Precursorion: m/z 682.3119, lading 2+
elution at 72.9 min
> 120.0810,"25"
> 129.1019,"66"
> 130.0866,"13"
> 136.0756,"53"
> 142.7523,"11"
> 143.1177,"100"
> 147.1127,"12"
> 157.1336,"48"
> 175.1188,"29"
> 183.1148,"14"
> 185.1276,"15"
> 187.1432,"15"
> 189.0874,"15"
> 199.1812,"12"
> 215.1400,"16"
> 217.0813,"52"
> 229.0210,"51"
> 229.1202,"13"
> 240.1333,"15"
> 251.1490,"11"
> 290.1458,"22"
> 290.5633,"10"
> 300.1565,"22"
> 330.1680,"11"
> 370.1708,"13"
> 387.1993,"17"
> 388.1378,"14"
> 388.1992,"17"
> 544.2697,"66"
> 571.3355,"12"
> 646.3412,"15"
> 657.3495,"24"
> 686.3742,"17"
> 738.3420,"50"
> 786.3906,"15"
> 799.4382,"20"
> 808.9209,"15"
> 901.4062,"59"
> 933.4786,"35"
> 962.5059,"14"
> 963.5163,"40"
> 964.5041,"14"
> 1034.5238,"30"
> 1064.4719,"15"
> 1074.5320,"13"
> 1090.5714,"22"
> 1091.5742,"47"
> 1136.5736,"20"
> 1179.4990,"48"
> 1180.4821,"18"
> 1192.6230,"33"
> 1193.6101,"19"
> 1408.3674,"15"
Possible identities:
#1 ALDYYGLYDDR [99%]
Modifications: none
Chemical formula: C62H86N14O21
Calculated mass: 1362.6092 Da
Precursor error: +0.0 ppm
Intensity explained: 26%
Backbone bonds with an ion: 6 of 10
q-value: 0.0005
Protein's organism: Homo sapiens
Order not fixed by the main ion series: A1-L2, G6-D9
Identified fragments:
901.4062 → y7
136.0756 → Y immonium
738.3420 → y6
1179.4990 → y9
157.1336 → a2
175.1188 → y1
290.1458 → y2
300.1565 → b3
1064.4719 → y8
185.1276 → b2

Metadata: The sample analysed here came from Homo sapiens. Sample details: material: frontal cortex; clinical group: Alzheimer's disease. Cleaved with trypsin. Acquisition details: instrument Orbitrap Eclipse, fragmentation HCD.